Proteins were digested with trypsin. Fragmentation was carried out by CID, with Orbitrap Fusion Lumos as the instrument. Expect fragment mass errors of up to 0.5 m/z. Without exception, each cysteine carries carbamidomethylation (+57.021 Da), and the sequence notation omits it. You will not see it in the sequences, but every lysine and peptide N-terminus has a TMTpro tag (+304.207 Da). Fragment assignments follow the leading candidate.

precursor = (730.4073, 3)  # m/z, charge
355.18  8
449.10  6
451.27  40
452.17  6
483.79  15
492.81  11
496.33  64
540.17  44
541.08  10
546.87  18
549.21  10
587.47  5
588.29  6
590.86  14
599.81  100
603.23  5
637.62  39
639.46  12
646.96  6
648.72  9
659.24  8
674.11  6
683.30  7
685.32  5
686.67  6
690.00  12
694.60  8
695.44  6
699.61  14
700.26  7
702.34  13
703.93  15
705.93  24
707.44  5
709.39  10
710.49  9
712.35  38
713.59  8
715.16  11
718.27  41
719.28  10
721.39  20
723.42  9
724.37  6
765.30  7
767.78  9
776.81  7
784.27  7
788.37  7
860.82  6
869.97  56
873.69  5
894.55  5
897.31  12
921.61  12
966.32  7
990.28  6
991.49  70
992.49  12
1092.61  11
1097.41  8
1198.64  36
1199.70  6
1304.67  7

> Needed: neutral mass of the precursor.
That works out to 2188.200 Da: (m/z − 1.00728) × 3.

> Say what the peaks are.
451.27  y1 +K
765.30  y3 +QW
894.55  y4 +E
991.49  y5 +P
496.33  y5(2+)
1092.61  y6 +T
546.87  y6(2+)
646.96  y8(2+) +SL
784.27  b5
492.81  b7(2+) +LS
549.21  b8(2+) +L
1198.64  b9 +T
599.81  b9(2+)
648.72  b10(2+) +P
869.97  b13(2+) +EQW
483.79  b7-H2O(2+)
540.17  b8-H2O(2+)
590.86  b9-H2O(2+)
639.46  b10-H2O(2+)
767.78  b12-H2O(2+)
452.17  y1 isotope
992.49  y5 isotope
1199.70  b9 isotope

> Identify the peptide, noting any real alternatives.
AASSYLSLTPEQWK
How sure: 99%